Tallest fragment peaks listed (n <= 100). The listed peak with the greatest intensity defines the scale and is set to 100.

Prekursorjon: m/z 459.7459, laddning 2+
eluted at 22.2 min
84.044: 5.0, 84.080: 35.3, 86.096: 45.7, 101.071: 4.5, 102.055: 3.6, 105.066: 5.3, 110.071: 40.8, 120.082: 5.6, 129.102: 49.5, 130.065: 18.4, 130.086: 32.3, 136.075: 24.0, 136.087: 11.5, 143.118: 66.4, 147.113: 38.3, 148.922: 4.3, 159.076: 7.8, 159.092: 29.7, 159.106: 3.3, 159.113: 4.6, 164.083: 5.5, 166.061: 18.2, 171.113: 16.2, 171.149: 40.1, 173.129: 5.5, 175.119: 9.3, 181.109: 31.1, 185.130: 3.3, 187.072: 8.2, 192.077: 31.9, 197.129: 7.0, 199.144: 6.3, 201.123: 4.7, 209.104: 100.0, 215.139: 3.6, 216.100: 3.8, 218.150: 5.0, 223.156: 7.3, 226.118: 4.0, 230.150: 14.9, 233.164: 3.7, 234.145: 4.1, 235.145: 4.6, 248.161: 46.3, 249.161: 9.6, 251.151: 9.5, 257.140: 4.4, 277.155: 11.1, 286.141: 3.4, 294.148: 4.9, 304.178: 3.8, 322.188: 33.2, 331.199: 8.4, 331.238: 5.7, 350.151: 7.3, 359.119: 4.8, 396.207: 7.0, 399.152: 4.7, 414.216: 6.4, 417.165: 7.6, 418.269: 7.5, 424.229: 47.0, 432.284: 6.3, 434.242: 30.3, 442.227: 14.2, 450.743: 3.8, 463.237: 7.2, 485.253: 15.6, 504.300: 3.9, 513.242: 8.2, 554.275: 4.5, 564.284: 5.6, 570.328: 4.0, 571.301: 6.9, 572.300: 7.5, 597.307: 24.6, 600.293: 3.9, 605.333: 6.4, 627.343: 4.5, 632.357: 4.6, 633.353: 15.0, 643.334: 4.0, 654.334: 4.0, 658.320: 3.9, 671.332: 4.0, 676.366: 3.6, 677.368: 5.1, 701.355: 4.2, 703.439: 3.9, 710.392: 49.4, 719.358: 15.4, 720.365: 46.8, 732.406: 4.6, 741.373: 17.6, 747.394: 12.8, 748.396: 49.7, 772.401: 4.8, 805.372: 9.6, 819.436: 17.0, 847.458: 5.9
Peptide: AHLYWTK
Match confidence: confident
Other contenders: none close
PTMs: none
Formula: C45H63N11O10
Monoisotopic mass: 917.4759 Da
Cleavages seen: 6 of 6
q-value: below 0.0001
Measured neutral mass: 917.477 Da
Labelled peaks:
84.080: K-NH3 immonium
86.096: L/I immonium
110.071: H immonium
129.102: y1-H2O
130.086: y1-NH3
136.075: Y immonium
147.113: y1
159.092: W immonium
181.109: a2
209.104: b2
223.156: int HL-CO
230.150: y2-H2O
248.161: y2
249.161: int LY-CO
251.151: int HL
277.155: int LY
304.178: b3-H2O
322.188: b3
350.151: int YW
414.216: int HLY
424.229: y6^2
434.242: y3
450.743: precursor-H2O^2
463.237: int LYW
485.253: b4
564.284: int LYWT
597.307: y4
600.293: int HLYW
643.334: a5
671.332: b5
710.392: y5
847.458: y6
Likely interfering peptide: AVDAETLAK (2+), giving b2 171.113, y2 218.150, b3 286.141, y3 331.238, y4 432.284, y7 747.394

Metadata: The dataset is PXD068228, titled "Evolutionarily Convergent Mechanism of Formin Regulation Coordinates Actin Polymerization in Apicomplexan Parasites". The sample under study is from Toxoplasma gondii ME49. Experimental condition: strain: ME49; extract: in-gel tryptic digest. Digestion protease: trypsin. The experiment used Orbitrap Eclipse as its mass spectrometer.